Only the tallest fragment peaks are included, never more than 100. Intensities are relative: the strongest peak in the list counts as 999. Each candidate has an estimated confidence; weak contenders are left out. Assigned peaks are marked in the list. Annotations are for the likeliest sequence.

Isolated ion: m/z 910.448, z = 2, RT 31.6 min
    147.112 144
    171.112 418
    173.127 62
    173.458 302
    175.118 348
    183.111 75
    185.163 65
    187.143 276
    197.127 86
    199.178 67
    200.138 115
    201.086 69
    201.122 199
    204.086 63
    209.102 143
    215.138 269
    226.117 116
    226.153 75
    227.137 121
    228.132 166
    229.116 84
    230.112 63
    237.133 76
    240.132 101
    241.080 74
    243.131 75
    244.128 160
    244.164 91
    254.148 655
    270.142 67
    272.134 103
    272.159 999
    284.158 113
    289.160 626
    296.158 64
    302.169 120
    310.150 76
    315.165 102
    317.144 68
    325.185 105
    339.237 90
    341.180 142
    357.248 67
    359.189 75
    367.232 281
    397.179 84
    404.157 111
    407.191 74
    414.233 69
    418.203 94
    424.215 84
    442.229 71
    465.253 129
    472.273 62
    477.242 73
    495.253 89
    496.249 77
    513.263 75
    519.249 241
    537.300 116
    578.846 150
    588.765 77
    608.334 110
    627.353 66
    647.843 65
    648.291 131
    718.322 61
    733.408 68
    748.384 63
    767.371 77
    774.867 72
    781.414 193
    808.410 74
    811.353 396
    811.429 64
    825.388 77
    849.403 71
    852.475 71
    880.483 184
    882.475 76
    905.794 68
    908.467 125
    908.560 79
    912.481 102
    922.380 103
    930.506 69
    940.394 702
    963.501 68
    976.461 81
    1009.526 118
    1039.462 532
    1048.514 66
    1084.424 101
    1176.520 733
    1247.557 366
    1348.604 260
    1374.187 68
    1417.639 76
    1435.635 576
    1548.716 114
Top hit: not identified
Measured neutral mass: 1818.881 Da

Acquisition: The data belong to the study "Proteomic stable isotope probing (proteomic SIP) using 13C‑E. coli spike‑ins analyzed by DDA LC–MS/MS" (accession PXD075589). Sample conditions: organism: mouse gut microbiome with Escherichia coli spike-in; material: feces peptides spiked with E. coli peptides; treatment: 13C-labeled E. coli peptide spike-in; dose: 50 atom% 13C. The peptides result from digestion with trypsin. Recorded with HCD fragmentation (instrument: Orbitrap Fusion).